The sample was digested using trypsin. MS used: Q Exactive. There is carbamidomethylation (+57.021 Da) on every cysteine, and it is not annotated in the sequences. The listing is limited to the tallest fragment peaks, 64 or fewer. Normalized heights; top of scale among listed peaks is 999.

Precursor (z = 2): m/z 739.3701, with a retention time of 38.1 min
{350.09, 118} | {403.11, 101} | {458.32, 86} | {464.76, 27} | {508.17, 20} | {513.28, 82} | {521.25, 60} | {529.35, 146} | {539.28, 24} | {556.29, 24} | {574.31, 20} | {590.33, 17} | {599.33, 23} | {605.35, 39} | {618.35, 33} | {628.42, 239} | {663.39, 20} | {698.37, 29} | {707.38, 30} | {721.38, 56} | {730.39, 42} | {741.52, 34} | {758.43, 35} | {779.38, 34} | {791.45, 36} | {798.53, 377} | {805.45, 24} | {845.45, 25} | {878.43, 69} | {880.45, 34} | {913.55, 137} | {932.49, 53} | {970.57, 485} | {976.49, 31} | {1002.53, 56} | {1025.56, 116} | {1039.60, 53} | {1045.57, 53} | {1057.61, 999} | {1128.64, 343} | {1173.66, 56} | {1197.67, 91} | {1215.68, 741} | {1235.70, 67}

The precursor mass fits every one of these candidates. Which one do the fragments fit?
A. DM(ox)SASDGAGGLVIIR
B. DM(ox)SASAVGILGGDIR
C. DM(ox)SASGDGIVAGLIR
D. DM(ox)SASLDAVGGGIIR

Candidate C: DM(ox)SASGDGIVAGLIR. Number of matched b and y ions: 6 for A, 5 for B, 9 for C and 5 for D.

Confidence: 99%
Annotation: 508.17: b5 | 529.35: y5 | 599.33: y13-H2O²⁺ | 628.42: y6 | 707.38: precursor-CH4SO²⁺ | 798.53: y8 | 913.55: y9 | 970.57: y10 | 1039.60: y11-H2O | 1057.61: y11 | 1128.64: y12 | 1197.67: y13-H2O | 1215.68: y13